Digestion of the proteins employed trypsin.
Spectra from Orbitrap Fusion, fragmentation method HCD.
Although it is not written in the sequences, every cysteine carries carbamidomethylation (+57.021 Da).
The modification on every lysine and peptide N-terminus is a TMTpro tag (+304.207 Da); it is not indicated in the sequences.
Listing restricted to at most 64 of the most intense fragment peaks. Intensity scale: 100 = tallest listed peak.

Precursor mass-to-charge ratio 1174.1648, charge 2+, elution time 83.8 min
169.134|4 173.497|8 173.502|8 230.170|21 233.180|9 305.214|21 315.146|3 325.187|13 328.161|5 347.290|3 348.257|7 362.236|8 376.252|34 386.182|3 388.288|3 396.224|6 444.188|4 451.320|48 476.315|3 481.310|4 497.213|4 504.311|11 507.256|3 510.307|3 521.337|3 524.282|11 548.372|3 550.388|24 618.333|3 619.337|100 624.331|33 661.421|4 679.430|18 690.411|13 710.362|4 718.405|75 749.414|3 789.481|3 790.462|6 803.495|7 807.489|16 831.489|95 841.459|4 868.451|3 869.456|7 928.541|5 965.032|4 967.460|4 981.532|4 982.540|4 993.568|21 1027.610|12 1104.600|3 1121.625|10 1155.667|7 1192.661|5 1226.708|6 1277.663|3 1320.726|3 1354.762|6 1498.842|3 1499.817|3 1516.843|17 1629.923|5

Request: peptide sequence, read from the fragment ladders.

The precursor sits at m/z 1174.1648 with charge 2+, so the neutral mass is 2346.315 Da.

The y ions, taken from the C-terminus, build up from water plus a proton (19.018):
y1 451.320: +432.302 = K(+304.21)
y2 550.388: +99.068 = V
y3 679.430: +129.042 = E
y4 807.489: +128.059 = Q
y5 993.568: +186.079 = W
y6 1121.625: +128.057 = Q
y7 1192.661: +71.036 = A
y8 1320.726: +128.065 = Q
y10 1516.843: +196.117 = possibly P + V (order not shown)
y11 1629.923: +113.080 = L/I
Remaining mass between the last y ion and MH+: 717.40 = an unresolved gap

Series: b; read from: N-terminus; start: a proton (1.007):
b1 376.252: +375.245 = A with the terminal +304.21
b2 504.311: +128.059 = Q
b3 619.337: +115.026 = D
b4 718.405: +99.068 = V
b5 831.489: +113.084 = L/I
b6 928.541: +97.052 = P
b7 1027.610: +99.069 = V
b8 1155.667: +128.057 = Q
b9 1226.708: +71.041 = A
b10 1354.762: +128.054 = Q

matched_peptide = AQDVLPVQAQWQEVK; calculated_mass = 2346.319 Da. Telling L from I takes more than these masses.

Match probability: 99%
Fragment matches:
- intact tag, 305.21
- int. QW, 315.15
- int. PVQ, 325.19
- int. QAQ, 328.16
- a1, 348.26
- b1, 376.25
- int. AQW, 386.18
- int. PVQA, 396.22
- int. WQE, 444.19
- y1, 451.32
- a2, 476.32
- b2, 504.31
- int. PVQAQ, 524.28
- y2, 550.39
- b3, 619.34
- y3-H2O, 661.42
- y3, 679.43
- a4, 690.41
- int. PVQAQW, 710.36
- b4, 718.41
- y4-H2O, 789.48
- y4-NH3, 790.46
- a5, 803.50
- y4, 807.49
- b5, 831.49
- b6, 928.54
- y5, 993.57
- b7, 1027.61
- y6-NH3, 1104.60
- y6, 1121.63
- b8, 1155.67
- y7, 1192.66
- b9, 1226.71
- y8, 1320.73
- b10, 1354.76
- y10-H2O, 1498.84
- y10-NH3, 1499.82
- y10, 1516.84
- y11, 1629.92